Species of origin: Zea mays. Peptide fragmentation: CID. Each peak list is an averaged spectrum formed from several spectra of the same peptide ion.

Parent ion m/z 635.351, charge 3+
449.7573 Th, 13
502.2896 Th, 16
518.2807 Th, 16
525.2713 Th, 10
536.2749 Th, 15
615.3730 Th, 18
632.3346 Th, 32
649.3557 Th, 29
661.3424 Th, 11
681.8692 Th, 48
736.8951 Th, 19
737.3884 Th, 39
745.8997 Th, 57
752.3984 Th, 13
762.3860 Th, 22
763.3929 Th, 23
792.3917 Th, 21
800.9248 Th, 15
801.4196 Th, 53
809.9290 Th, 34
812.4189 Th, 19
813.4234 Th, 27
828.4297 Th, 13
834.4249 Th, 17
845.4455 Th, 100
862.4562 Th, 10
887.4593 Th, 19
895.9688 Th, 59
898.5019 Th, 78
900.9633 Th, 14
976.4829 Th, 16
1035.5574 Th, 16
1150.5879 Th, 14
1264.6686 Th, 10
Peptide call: LTAQQVLDHPWLQNIK, 99%
Mods: none; Molecular formula: C87H138N24O24; Share of listed intensity explained: 73%; Bonds covered: 11 of 15; Order taken from the database: P10-W11, Q13-K16
Peak identities: 449.76 y7^2, 502.29 y4, 518.28 y8^2, 525.27 int PWLQ, 615.37 y5, 632.33 y10^2, 681.87 y11^2, 736.90 y12-H2O^2, 737.39 y12-NH3^2, 745.90 y12^2, 752.40 int PWLQNI, 800.92 y13-H2O^2, 801.42 y13-NH3^2, 809.93 y13^2, 845.45 y14^2, 887.46 y15-NH3^2, 895.97 y15^2, 898.50 y7, 1035.56 y8, 1150.59 y9